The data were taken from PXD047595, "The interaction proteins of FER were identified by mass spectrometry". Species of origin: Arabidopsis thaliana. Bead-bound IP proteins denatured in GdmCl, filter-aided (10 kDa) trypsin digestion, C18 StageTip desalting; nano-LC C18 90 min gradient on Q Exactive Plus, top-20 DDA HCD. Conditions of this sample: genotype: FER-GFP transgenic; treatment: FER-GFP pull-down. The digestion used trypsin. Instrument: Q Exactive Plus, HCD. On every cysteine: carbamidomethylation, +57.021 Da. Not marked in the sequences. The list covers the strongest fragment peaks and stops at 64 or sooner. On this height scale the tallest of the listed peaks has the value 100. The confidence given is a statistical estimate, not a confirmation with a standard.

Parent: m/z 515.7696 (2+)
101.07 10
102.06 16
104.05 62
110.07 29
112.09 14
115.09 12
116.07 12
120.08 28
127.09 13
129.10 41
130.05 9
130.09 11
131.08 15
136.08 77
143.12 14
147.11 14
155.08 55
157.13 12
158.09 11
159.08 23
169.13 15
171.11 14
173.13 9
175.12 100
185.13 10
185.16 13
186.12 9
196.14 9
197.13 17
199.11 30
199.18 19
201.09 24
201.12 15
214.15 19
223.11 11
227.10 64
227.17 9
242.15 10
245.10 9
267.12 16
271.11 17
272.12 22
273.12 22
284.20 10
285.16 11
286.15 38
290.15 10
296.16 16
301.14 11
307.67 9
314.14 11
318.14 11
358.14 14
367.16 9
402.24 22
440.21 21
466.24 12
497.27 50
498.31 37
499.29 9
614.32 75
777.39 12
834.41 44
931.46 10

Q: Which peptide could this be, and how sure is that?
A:
1. VPGYPDNIR [99%]

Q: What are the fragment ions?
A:
mz,ion
112.09,R-NH3 immonium
136.08,Y immonium
158.09,y1-NH3
169.13,a2
175.12,y1
197.13,b2
307.67,y5^2
318.14,int(PGY)
402.24,y3
440.21,int(PDNI)
466.24,y8^2
614.32,y5
777.39,y6
834.41,y7
931.46,y8

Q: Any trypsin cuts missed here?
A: No missed cleavages.